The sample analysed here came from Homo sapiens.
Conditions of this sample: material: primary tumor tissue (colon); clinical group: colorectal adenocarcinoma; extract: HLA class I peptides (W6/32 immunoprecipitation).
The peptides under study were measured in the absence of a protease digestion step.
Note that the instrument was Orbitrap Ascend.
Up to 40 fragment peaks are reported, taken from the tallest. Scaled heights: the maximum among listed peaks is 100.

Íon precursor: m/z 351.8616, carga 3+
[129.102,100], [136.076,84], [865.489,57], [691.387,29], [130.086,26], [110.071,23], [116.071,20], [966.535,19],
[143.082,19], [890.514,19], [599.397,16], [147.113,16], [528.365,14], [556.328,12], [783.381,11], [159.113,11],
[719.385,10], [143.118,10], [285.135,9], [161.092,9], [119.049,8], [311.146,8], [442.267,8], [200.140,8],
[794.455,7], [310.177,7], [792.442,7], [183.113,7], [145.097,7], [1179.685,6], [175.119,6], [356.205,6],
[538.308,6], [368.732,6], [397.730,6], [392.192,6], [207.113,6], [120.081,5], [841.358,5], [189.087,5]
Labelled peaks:
* 147.11 = y1 +K
* 310.18 = y2 +Y
* 794.46 = y6
* 397.73 = y6(2+)
* 865.49 = y7 +A
* 966.54 = y8 +T
* 189.09 = b2 +ST
* 129.10 = y1-H2O
* 130.09 = y1-NH3
* 161.09 = a2
* 356.21 = int(AQR)
* 136.08 = imm. Y
Best hit: STAQRVTYK (prob. 99%)
Modified residues: none; Calculated mass: 1052.5615 Da; Precursor error: +1.4 ppm; Intensity explained: 53%; Cleavages seen: 5 of 8; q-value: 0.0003; Species: Homo sapiens